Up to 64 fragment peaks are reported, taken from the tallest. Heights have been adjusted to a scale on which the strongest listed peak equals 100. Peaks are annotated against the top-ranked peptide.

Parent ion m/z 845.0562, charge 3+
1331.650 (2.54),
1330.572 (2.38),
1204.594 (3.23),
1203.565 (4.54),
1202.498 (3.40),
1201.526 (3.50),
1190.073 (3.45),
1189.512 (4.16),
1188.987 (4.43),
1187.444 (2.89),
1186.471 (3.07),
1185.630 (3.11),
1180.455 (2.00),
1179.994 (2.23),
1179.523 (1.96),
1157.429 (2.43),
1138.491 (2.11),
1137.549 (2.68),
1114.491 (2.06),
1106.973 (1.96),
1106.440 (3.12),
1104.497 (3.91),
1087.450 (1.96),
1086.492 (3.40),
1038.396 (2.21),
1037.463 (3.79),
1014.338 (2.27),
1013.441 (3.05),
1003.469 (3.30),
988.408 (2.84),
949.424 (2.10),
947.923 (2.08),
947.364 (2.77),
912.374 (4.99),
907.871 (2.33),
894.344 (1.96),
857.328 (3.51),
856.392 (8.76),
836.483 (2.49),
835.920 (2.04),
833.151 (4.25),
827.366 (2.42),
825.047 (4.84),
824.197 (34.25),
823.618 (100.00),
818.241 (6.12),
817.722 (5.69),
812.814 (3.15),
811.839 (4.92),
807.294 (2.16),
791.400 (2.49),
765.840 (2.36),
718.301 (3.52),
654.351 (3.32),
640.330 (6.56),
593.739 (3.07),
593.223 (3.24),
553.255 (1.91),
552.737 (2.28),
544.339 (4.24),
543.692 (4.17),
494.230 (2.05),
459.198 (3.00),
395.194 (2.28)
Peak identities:
y(3) +HM(+15.99)R	459.198
y(5) +C(+57.02)V	718.301
y(7) +GH	912.374
y(8) +T	1013.441
y(9) +T	1114.491
y(10) +S	1201.526
b(3) +(+304.21)-YGD	640.330
b(5) +SE	856.392
b(6) +F	1003.469
b(7) +T	1104.497
b(8) +V	1203.565
b(9) +Q	1331.650
b(16)²⁺	1037.463
b(18)²⁺ +HM(+15.99)	1179.523
y(8)-CH4SO	949.424
b(7)-H2O	1086.492
Candidates: {"(+304.21)-YGDSEFTVQSTTGHC(+57.02)VHM(+15.99)R via the M+1 peak": 0.98}
Elemental formula: C100[13C]7H163N29[15N]2O36S2; Intensity explained: 18%; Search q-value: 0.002; Protein match: Heterogeneous nuclear ribonucleoprotein F (HNRNPF, P52597); Species: Homo sapiens; Residues the ladder does not order: Y1-D3, S4-E5, G13-H14, C15-V16, H17-M18

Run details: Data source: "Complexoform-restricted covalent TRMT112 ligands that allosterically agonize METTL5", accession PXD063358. Material from Homo sapiens was analysed. Conditions of this sample: strain: Ramos; material: cells; extract: streptavidin enrichment of probe-labelled proteins (protein-directed ABPP); method: TMT multiplex, MS3, Orbitrap; multiplexed conditions: DMSO or competitors FWG-1A, FWG-1B, FWG-2A, FWG-2B (50 µM, 3 h) followed by alkyne probes FWG-3A, FWG-3B, FWG-4A, FWG-4B (10 µM, 1 h); fraction: 06. Cleavage enzyme: trypsin. Fragmentation was done with CID.